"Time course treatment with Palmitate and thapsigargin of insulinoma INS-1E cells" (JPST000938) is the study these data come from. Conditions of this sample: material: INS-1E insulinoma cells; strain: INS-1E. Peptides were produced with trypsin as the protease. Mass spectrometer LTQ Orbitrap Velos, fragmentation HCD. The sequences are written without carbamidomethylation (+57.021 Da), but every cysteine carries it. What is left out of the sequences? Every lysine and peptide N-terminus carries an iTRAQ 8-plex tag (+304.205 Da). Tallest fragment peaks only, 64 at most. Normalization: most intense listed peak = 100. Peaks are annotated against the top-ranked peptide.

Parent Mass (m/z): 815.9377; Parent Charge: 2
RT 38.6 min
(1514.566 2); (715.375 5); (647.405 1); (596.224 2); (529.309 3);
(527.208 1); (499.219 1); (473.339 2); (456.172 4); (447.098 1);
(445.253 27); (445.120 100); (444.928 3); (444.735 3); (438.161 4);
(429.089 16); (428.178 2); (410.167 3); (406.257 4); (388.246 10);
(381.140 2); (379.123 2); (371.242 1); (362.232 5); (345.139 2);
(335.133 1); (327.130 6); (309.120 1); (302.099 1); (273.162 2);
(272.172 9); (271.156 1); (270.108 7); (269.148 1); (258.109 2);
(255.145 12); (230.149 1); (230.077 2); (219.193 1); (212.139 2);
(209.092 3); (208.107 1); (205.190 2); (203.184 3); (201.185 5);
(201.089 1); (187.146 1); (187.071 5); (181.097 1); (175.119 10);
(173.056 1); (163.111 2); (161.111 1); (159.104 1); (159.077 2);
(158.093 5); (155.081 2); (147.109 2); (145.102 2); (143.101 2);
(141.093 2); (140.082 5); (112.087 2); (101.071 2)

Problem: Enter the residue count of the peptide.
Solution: A total of 13 residues.

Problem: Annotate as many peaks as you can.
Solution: y1 = 175.119; y2 = 272.172; y3 = 371.242; y5 = 529.309; y7 = 715.375; b1 = 406.257; b3 = 647.405; y1-NH3 = 158.093; y2-NH3 = 255.145; imm. Q = 101.071; imm. R-NH3 = 112.087

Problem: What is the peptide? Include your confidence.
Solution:
1. TLQPGDGEASVPR	very strong, 99%

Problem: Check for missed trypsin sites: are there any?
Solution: None were missed.

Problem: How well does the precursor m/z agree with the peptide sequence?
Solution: Calculated m/z 815.9387 implies an error of -1.3 ppm.

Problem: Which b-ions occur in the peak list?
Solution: b1 and b3.

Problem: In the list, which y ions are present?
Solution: y1, y2, y3, y5 and y7.